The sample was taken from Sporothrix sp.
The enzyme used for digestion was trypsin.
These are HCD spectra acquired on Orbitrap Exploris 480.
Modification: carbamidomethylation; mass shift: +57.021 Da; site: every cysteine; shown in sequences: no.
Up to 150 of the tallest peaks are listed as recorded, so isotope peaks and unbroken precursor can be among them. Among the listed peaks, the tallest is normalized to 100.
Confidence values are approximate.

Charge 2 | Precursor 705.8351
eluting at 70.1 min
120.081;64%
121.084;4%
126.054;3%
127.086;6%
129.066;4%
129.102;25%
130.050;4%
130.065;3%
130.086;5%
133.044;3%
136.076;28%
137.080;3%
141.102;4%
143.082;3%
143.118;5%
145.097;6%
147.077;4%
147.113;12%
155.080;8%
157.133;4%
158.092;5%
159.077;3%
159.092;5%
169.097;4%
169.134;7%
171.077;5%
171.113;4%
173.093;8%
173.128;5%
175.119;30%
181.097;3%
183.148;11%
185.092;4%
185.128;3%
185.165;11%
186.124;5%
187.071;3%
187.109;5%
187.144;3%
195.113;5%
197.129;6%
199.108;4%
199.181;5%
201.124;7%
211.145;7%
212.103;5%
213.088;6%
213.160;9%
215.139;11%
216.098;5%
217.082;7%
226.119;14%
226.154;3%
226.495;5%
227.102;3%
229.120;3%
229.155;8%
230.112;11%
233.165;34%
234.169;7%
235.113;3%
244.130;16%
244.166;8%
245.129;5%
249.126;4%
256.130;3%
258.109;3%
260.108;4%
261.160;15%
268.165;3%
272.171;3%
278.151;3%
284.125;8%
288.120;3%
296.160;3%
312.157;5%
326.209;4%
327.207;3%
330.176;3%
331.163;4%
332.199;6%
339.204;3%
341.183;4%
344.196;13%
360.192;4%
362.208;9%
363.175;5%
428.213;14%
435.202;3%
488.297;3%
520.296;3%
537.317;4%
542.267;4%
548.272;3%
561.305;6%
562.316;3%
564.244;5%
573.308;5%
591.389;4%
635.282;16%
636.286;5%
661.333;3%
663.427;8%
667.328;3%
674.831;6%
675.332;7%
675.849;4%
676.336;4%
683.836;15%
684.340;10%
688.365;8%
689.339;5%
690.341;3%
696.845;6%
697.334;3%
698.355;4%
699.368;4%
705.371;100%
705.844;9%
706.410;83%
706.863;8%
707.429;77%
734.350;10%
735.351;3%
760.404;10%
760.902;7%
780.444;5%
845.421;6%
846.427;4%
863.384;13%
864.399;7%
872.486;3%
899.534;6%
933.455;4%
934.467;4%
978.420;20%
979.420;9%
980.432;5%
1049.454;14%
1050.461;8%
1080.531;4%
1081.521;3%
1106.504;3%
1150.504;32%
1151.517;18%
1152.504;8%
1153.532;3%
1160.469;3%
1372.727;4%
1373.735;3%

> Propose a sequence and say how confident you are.
FLTADEVAEMER
Match probability: 99%
Also possible: none close

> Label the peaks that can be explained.
immonium F 120.081, immonium F M+1 121.084, y(1)-NH3 158.092, y(1) 175.119, a(2) 233.165, a(2) M+1 234.169, b(2) 261.160, TAD internal 288.120, b(3)-H2O 344.196, b(3) 362.208, y(3) 435.202, b(5) 548.272, y(4) 564.244, y(5) 635.282, y(5) M+1 636.286, y(6) 734.350, y(6) M+1 735.351, y(8) 978.420, y(8) M+1 979.420, y(8) M+2 980.432, y(9) 1049.454, y(9) M+1 1050.461, y(10) 1150.504, y(10) M+1 1151.517

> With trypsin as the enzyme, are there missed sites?
None.